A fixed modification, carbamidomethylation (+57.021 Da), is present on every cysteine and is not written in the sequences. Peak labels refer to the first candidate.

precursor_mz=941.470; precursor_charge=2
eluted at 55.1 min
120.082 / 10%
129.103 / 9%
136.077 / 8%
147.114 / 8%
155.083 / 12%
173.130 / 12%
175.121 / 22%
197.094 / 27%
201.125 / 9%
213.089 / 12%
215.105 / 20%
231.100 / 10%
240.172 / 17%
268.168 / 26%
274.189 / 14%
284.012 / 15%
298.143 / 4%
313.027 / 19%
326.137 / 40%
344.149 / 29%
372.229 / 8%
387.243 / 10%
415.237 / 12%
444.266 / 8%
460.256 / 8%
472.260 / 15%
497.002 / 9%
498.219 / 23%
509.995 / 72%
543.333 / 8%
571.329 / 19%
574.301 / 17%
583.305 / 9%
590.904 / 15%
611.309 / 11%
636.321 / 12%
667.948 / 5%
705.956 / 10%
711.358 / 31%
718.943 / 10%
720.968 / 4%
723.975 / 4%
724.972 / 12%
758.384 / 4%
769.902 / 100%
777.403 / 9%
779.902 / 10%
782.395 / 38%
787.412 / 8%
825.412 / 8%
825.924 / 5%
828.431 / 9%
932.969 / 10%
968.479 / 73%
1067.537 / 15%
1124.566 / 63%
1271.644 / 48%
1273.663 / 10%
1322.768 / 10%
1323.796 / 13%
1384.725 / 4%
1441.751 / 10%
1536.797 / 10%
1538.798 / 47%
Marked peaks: y14(2+) = 769.90; y8 = 968.48; y10 = 1124.57; y11 = 1271.64; y14 = 1538.80; b3-H2O = 326.14; y7 = 782.40; y6 = 711.36; b3 = 344.15; b2-H2O = 197.09; internal-PGL = 268.17; b5 = 498.22; y1 = 175.12; b2 = 215.11; internal-PGLFGV = 571.33; y5 = 574.30; y9 = 1067.54; internal-PGLFG = 472.26; y2 = 274.19; internal-PG = 155.08; internal-PGLF = 415.24; y11(2+) = 636.32; internal-TE-H2O = 213.09; b6 = 611.31; imm F = 120.08; internal-TE = 231.10; precursor-NH3(2+) = 932.97; y13 = 1441.75; y15-H2O(2+) = 825.41; y4 = 460.26; y15-NH3(2+) = 825.92; b7 = 758.38; y12 = 1384.73
Proposed sequence: (+42.01)-ATEPGLFGVWAHNGEVR
Confidence: confident
Mods: acetylation on the N-terminus
Chemical formula: C85H124N24O25
Calculated monoisotopic mass: 1880.9169 Da
Explained intensity: 69%

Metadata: Source organism: Homo sapiens. The proteins underwent trypsin digestion. The experiment used HCD for fragmentation.